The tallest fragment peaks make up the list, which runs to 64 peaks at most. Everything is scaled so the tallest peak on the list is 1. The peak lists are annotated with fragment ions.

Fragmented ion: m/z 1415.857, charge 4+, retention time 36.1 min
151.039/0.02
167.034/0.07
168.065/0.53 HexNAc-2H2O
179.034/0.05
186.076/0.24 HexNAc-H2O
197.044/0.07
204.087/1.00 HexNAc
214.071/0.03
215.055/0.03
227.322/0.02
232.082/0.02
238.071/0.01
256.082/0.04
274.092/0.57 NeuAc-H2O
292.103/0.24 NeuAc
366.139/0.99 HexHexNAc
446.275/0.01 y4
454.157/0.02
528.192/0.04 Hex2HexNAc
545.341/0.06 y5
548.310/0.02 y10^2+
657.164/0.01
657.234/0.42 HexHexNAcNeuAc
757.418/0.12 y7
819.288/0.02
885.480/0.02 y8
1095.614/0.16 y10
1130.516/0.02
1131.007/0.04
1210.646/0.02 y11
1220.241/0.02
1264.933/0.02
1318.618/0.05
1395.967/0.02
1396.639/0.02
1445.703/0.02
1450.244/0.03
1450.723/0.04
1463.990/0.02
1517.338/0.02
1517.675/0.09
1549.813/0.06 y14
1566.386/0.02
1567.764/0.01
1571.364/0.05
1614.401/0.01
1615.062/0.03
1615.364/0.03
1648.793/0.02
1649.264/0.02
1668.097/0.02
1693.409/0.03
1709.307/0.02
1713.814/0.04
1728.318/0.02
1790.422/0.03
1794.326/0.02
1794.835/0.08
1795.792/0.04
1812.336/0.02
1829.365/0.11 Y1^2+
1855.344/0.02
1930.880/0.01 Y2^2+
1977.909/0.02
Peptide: NSVLN(+2204.77)SSTAEHSSPYSEDPIEDPLQPDVTGIR isolated at M+1 (0.90)
Modifications: an N-glycan of composition HexNAc4Hex5NeuAc2 on N5
Molecular formula: C230H364N46O118
Share of listed intensity explained: 77%
Bonds covered: 7 of 31
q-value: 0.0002
Order taken from the database: N1-D18, P19-E21, P23-L24, P26-D27, T29-R32

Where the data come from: Conditions of this sample: material: plasma. The digestion used trypsin. Fragmentation was carried out by HCD.